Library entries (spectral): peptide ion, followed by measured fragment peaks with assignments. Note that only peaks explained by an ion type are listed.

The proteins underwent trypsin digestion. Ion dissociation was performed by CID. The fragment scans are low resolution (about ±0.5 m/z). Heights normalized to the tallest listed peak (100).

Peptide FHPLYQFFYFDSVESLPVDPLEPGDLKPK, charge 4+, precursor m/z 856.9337
<pre>
[702.98,100.0] <y13(2+)>
[753.44,27.3] <b11(2+)>
[759.70,28.0] <y14(2+)>
[796.94,26.8] <b12(2+)>
[803.01,67.8] <y15(2+)>
[867.57,23.3] <y16(2+)>
[917.09,19.0] <y17(2+)>
[933.44,11.3] <b7>
[960.61,34.8] <y18(2+)>
[1011.08,28.9] <b16(2+)>
[1047.74,23.1] <y27(3+)>
[1091.73,31.8] <y20(2+)>
[1093.60,13.8] <y10>
[1173.19,33.1] <y21(2+)>
[1465.96,10.2] <y25(2+)>
</pre>
ID confidence: high, 99%

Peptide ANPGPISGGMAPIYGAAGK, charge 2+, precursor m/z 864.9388
<pre>
[715.07,10.5] <y16-H2O(2+)>
[733.40,5.4] <b9-H2O>
[772.50,100.0] <y17(2+)>
[776.44,5.3] <y8>
[847.53,14.1] <y9>
[848.52,4.5] <y9 M+1>
[855.86,6.6] <precursor-H2O(2+)>
[953.40,2.8] <b11>
[1092.51,3.5] <y12>
[1093.48,1.2] <y12 M+1>
[1179.51,4.1] <y13>
[1180.52,1.4] <y13 M+1>
</pre>
ID confidence: high, 99%

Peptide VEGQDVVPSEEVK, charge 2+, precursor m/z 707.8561
<pre>
[414.20,5.6] <b4>
[511.27,9.4] <b5-H2O>
[512.26,9.6] <b5-NH3>
[529.17,8.2] <b5>
[565.44,12.8] <y10(2+)>
[610.36,14.6] <b6-H2O>
[628.25,24.6] <b6>
[629.31,7.3] <b6 M+1>
[688.32,100.0] <y6>
[698.62,57.8] <precursor-H2O(2+)>
[727.34,31.9] <b7>
[728.29,7.9] <b7 M+1>
[787.41,58.1] <y7>
[788.34,12.1] <y7 M+1>
[886.54,5.9] <y8>
[1001.57,18.3] <y9>
[1002.58,4.7] <y9 M+1>
[1186.56,9.6] <y11>
</pre>
ID confidence: high, 99%

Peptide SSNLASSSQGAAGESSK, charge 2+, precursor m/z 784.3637
<pre>
[456.17,11.6] <b5-NH3>
[507.31,42.9] <y5>
[578.20,15.9] <y6>
[629.28,10.2] <b7-H2O>
[706.39,73.0] <y8>
[707.25,21.7] <y8 M+1>
[775.52,46.5] <precursor-H2O(2+)>
[834.40,30.3] <y9>
[862.41,30.5] <b9>
[921.35,33.8] <y10>
[922.35,22.8] <y10 M+1>
[972.40,13.3] <b11-H2O>
[1008.50,39.5] <y11>
[1009.61,12.3] <y11 M+1>
[1043.55,13.4] <b12-H2O>
[1061.60,19.3] <b12>
[1062.51,11.7] <b12 M+1>
[1095.43,100.0] <y12>
[1096.50,30.1] <y12 M+1>
[1166.54,63.1] <y13>
[1167.49,10.9] <y13 M+1>
[1247.64,22.1] <b14>
</pre>
ID confidence: high, 99%